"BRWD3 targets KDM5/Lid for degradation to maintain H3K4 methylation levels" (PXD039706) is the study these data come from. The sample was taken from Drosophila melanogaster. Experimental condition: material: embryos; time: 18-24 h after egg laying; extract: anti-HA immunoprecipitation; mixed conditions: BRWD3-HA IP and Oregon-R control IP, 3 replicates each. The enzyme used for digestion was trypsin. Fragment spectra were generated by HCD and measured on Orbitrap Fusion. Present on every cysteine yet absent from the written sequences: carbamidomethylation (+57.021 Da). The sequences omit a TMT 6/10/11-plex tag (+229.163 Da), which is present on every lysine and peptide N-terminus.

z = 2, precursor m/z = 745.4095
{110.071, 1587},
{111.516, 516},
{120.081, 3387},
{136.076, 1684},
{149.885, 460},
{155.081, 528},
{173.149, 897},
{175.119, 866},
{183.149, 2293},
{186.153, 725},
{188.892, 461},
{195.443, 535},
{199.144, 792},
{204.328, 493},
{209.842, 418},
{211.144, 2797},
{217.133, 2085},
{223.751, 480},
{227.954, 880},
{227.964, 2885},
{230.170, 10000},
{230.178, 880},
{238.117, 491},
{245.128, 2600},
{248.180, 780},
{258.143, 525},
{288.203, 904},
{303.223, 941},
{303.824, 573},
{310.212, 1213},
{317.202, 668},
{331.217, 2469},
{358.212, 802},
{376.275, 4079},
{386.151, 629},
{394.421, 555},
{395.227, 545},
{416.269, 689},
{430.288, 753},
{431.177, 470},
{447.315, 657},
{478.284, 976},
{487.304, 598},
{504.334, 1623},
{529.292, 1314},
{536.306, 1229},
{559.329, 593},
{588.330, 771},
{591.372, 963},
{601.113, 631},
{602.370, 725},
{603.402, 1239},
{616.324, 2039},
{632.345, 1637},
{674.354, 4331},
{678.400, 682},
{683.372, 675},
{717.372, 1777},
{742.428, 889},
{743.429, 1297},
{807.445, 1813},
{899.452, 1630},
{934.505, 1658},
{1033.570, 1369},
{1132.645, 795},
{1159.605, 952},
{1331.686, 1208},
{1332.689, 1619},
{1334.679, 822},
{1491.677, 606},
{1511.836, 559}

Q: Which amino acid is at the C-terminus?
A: K (lysine).

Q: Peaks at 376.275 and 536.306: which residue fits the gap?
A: The gap comes to 160.031. The residue that fits is cysteine (C) with carbamidomethylation, residue mass 160.031.

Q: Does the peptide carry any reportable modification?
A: The answer is no.

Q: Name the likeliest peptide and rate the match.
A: TFLSEFCK (confidence 99%)

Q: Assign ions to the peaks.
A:
F immonium 120.08
whole tag 230.17
a1 303.22
b1 331.22
y1 376.28
b2 478.28
y2 536.31
b3 591.37
b4 678.40
y3 683.37
b5 807.45
y5 899.45
y7 1159.61

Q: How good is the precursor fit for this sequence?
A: Referenced to the computed m/z of 745.4099, the error is -0.5 ppm.

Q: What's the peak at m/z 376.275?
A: Ion y1 is the peak at m/z 376.275: the last residue (K), charge 1+.

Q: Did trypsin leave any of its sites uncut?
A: No, none.